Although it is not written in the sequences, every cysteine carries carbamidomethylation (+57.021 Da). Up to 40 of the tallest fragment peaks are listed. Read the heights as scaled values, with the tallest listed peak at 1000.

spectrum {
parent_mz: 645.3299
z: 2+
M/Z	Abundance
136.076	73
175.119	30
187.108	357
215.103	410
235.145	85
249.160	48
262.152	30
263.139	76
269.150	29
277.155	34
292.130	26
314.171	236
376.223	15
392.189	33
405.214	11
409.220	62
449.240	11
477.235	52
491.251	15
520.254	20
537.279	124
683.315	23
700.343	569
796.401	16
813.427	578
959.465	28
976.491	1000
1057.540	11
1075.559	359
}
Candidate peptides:
1. DVVYLYQFSR 0.99
Mods: none
Formula: C61H88N14O17
Share of listed intensity explained: 98%
Backbone bonds with an ion: 8 of 9
Protein's organism: Trichoplusia ni
Observed mass: 1288.645 Da
Fragment ions:
imm(Y): 136.076
y1: 175.119
a2: 187.108
b2: 215.103
VY-28 internal: 235.145
YL-28 internal: 249.160
y2: 262.152
VY internal: 263.139
YL internal: 277.155
YQ internal: 292.130
b3: 314.171
VYL internal: 376.223
LYQ internal: 405.214
y3: 409.220
a4: 449.240
b4: 477.235
y4-17: 520.254
y4: 537.279
y5-17: 683.315
y5: 700.343
y6-17: 796.401
y6: 813.427
y7-17: 959.465
y7: 976.491
y8-18: 1057.540
y8: 1075.559

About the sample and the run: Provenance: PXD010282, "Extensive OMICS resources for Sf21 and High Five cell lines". Species in the dataset: Spodoptera frugiperda and Trichoplusia ni. The sample: strain: High Five; material: cells; extract: tryptic peptides, high pH reversed-phase prefractionated; method: MaxQuant Andromeda peak list, HCD FTMS. The protease used was trypsin. Note that fragments of known charge are reported as if singly charged.